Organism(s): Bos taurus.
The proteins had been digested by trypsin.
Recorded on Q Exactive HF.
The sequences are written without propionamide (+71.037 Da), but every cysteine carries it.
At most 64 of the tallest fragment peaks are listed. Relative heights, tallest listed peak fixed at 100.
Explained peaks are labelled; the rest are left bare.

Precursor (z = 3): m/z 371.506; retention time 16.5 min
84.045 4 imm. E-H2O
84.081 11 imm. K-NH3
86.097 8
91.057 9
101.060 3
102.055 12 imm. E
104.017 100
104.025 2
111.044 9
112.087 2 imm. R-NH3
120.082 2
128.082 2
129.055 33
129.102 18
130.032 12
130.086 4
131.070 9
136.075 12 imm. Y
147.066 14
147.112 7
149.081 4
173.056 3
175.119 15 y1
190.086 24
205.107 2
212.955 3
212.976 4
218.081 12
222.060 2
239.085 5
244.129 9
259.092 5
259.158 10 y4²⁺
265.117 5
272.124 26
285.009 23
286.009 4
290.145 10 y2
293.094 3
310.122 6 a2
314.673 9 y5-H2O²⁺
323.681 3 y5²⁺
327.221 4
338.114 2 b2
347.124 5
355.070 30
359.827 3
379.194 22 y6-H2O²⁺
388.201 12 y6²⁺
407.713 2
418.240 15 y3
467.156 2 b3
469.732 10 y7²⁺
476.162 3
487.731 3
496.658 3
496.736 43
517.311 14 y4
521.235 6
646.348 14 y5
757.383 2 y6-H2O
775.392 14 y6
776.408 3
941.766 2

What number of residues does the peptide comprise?
Peptide length = 8 residues.

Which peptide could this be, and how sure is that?
CYEEVKDR
Certainty: confident

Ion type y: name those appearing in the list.
y1, y2, y3, y4, y5, y6 and y7.

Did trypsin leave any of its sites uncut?
Cleavage did not occur after K6; the total is 1.

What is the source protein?
Cofilin-1 (CFL1, Q5E9F7), residues 139 to 146.